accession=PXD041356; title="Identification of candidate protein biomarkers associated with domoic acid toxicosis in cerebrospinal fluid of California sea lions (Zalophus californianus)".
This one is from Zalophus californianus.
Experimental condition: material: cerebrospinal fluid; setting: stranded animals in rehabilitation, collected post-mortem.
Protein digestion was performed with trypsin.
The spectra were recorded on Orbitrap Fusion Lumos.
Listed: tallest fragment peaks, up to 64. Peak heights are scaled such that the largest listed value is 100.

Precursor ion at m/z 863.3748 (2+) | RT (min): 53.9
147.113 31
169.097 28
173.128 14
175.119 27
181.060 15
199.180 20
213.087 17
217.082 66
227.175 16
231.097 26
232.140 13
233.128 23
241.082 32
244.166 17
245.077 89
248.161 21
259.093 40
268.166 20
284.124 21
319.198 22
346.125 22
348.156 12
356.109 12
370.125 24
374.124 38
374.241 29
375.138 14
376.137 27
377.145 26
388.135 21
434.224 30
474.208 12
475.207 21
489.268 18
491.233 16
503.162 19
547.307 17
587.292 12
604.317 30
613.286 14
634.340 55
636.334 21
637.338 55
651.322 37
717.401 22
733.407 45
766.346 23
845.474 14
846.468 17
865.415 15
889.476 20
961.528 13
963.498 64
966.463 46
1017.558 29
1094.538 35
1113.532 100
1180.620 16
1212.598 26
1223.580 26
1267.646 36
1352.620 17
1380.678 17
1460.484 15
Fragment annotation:
245.077: b2
217.082: a2
963.498: y9
634.340: y6
733.407: y7
1094.538: y10
147.113: y1
434.224: y4
1223.580: y11
370.125: int(EEE-H2O)
319.198: y3
346.125: a3
248.161: y2
388.135: int(EEE)
503.162: b4
547.307: y5
1352.620: y12
356.109: b3-H2O
Peptide: DEEEEMTEVSLDATK 99%
Mods: none
Molecular formula: C69H112N16O33S
Monoisotopic mass: 1724.7298 Da
Matched intensity: 35%
Protein match: Tenascin-R (TNR, A0A6J2ET98)
Position in protein: 812-826